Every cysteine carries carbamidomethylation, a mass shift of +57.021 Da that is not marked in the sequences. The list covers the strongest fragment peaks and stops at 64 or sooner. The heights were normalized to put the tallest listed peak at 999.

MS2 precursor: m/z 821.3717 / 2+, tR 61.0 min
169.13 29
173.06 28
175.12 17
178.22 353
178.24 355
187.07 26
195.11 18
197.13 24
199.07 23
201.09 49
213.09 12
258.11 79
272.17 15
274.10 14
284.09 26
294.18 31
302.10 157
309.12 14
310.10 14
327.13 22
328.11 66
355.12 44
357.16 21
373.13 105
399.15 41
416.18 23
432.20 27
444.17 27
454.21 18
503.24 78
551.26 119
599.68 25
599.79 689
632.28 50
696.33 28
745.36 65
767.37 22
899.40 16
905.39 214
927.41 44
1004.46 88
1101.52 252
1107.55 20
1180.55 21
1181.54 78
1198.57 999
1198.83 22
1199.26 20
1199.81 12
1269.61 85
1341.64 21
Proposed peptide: DGEAAPPVCLEACPR - very strong
Theoretical neutral mass: 1640.7287 Da | Mass error: +0.1 ppm | Cleavages seen: 13 of 14 | Precursor neutral mass: 1640.729 Da | Stretches of unproven order: D1-G2
Explained peaks:
ion	m/z
y10	1198.57
y10^2+	599.79
y9	1101.52
y7	905.39
b3	302.10
y9^2+	551.26
b4	373.13
y8	1004.46
y11	1269.61
int(GEA)	258.11
y10-17	1181.54
y4	503.24
y6	745.36
y5	632.28
int(EA)	201.09
b4-18	355.12
int(PPV)	294.18
int(PV-28)	169.13
int(PPVCLE)	696.33
b2	173.06
y3	432.20
b5	444.17
b3-18	284.09
int(GE)	187.07
int(PV)	197.13
a5	416.18
int(PVC)	357.16
y10-18	1180.55
int(PP)	195.11
int(PPVC)	454.21
y1	175.12
y2	272.17
a3	274.10

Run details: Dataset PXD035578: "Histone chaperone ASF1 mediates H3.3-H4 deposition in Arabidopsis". Source species: Arabidopsis thaliana. Sample details: strain: Col-0; method: IP-MS, 140 min gradient, Orbitrap. The protein sample was treated with trypsin for digestion. Fragmentation type: HCD.